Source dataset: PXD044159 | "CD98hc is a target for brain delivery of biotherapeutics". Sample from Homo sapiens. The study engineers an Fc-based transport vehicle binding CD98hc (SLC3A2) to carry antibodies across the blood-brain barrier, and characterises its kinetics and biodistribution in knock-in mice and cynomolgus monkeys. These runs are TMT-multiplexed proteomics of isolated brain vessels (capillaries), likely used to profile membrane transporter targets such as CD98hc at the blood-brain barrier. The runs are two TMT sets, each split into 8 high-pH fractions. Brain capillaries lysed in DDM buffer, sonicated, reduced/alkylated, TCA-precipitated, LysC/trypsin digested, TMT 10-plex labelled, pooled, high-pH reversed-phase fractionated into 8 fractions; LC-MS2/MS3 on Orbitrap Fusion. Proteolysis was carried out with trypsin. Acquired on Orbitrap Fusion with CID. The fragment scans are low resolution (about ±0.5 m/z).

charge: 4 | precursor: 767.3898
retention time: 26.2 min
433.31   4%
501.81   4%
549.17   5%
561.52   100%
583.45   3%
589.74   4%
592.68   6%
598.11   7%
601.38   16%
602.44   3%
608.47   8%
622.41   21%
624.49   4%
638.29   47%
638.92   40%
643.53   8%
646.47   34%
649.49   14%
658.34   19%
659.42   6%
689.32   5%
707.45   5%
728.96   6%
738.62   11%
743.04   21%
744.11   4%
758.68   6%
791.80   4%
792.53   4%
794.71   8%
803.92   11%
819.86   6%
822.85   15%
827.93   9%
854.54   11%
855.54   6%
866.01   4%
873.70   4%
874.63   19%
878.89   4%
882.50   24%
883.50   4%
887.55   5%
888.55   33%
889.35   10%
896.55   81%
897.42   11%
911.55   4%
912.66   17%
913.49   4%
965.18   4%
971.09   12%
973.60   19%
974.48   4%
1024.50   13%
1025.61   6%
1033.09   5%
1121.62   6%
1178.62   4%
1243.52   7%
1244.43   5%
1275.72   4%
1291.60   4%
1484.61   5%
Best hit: [+229.1629]-GDRGENGSP[+15.9949]GAP[+15.9949]GAP[+15.9949]GHPGPP[+15.9949]GPVGPAGK[+229.1629]
Conf.: uncertain
Lower-ranked matches: [+229.1629]-GDRGENGSP[+15.9949]GAP[+15.9949]GAPGHP[+15.9949]GPP[+15.9949]GPVGPAGK[+229.1629] (outside chance)
Fragment annotation (first sequence): y2 433.31, b8 2+ 501.81, y10 2+ 561.52, y4 601.38, y4 M+1 602.44, b11 2+ 622.41, y12 2+ 638.29, b19 3+ 649.49, y5 658.34, y5 M+1 659.42, b22 3+ 738.62, b14 2+ 743.04, y15 2+ 791.80, b24 3+ 803.92, b25 3+ 822.85, b16 2+ or y16 2+ 827.93, y7 854.54, y7 M+1 855.54, b17 2+ 896.55, y8 911.55, y18 2+ 912.66, b19 2+ 973.60, y9 1024.50, y9 M+1 1025.61, y21 2+ 1033.09, y10 1121.62, y11 1178.62, b11 1243.52, b11 M+1 1244.43, y12 1275.72, b14 1484.61